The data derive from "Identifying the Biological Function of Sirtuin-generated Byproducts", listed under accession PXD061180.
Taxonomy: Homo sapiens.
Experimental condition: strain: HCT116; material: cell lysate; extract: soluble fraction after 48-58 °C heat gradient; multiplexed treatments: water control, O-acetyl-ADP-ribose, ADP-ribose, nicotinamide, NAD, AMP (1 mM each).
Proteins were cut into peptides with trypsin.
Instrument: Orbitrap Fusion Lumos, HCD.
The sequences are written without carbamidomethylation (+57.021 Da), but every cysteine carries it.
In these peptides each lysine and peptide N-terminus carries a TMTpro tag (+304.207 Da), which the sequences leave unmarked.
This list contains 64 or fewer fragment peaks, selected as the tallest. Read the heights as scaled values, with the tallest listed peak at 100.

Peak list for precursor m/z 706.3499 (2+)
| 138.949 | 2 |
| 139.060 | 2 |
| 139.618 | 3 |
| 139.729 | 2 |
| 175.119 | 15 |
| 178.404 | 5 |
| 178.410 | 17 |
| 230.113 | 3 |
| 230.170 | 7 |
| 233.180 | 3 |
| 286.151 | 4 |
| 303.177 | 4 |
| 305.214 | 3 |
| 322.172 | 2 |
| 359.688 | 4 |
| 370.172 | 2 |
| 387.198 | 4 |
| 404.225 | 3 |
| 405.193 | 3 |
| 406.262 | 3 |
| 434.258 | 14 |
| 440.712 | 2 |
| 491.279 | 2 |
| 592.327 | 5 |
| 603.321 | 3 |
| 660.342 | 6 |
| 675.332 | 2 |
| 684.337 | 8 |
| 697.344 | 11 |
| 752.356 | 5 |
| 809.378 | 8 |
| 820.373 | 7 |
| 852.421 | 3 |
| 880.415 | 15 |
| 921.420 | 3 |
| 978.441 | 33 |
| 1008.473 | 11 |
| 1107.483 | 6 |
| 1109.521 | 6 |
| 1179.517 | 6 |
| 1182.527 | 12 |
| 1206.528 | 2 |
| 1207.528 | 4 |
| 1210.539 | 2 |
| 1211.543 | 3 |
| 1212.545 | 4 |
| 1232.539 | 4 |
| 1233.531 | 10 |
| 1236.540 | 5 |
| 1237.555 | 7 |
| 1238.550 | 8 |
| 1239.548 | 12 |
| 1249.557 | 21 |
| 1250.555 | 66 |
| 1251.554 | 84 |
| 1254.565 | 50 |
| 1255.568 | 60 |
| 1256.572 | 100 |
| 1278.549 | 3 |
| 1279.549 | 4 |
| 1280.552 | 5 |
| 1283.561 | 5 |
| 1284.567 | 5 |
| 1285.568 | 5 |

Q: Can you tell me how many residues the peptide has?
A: Residues: 10.

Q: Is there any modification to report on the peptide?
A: None to report.

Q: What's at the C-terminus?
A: That is arginine (R).

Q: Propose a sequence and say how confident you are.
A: {"EGTCGAQTQR": "confident, 99%"}

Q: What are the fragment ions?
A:
y1	175.119
y2-NH3	286.151
y2	303.177
tag ion	305.214
y3-NH3	387.198
y3	404.225
a1	406.262
b1	434.258
b2	491.279
b3	592.327
y5	603.321
y6	660.342
precursor-H2O(2+)	697.344
b4	752.356
b5	809.378
y7	820.373
a6	852.421
b6	880.415
y8	921.420
y9	978.441
b7	1008.473
b8	1109.521

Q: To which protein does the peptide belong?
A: Midkine (MDK, P21741), residues 58 to 67.

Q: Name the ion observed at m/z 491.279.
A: m/z 491.279 corresponds to b2, i.e. the first 2 residues (EG), charge 1+.

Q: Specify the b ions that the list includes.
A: b1, b2, b3, b4, b5, b6, b7 and b8.

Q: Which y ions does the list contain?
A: y1, y2, y3, y5, y6, y7, y8 and y9.